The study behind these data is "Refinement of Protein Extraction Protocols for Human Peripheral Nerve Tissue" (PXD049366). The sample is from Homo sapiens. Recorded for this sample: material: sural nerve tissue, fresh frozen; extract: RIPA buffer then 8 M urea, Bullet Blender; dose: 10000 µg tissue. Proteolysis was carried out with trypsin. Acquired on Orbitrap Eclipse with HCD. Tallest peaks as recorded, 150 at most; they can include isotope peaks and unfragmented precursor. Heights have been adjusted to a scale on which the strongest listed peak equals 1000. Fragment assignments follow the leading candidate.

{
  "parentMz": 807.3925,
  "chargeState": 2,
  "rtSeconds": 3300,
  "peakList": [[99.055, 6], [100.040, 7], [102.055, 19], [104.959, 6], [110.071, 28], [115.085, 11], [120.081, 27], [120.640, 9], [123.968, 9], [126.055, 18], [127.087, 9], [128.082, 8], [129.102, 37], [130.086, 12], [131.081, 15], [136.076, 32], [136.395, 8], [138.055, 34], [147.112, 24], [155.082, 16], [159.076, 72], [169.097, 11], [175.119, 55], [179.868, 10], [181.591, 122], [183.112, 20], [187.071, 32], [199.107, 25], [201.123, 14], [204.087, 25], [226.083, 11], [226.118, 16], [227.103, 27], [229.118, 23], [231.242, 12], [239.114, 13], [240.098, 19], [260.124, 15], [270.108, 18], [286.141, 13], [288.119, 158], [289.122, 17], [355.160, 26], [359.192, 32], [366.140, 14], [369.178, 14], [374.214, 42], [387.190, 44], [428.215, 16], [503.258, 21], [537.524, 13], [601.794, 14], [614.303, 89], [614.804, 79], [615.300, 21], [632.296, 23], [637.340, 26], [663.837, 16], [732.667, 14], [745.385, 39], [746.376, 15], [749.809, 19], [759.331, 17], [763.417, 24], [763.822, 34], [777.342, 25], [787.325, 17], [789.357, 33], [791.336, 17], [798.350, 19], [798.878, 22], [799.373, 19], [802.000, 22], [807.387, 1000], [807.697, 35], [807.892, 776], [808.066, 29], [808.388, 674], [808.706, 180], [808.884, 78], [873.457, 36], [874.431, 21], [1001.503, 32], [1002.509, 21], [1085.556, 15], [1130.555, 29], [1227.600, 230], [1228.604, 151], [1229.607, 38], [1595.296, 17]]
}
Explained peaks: 175.119 y1, 374.214 y3, 503.258 y4, 632.296 y5, 745.385 y6, 1001.503 y8, 1130.555 y9, 1227.600 y10, 614.303 y10++, 663.837 y11++, 159.076 b2, 288.119 b3, 387.190 b4, 428.215 y7-H2O++, 270.108 b3-H2O, 369.178 b4-H2O, 131.081 a2, 260.124 a3, 359.192 a4, 798.878 precursor-NH3++, 187.071 internal-GE, 199.107 internal-PE-CO, 201.123 internal-EV-CO, 227.103 internal-PE, 229.118 internal-EV, 286.141 internal-GEV, 355.160 internal-PEQ, 102.055 immonium E, 289.122 b3 isotope, 614.804 y10++ isotope, 615.300 y10++ 2nd isotope, 799.373 precursor-NH3++ isotope, 1002.509 y8 isotope, 1228.604 y10 isotope, 1229.607 y10 2nd isotope
Best match: TGEVPEQQLEEAQR
P(correct): 0.99
Matched intensity: 29% | Protein's organism: Homo sapiens | Specificity: one end was not made by the enzyme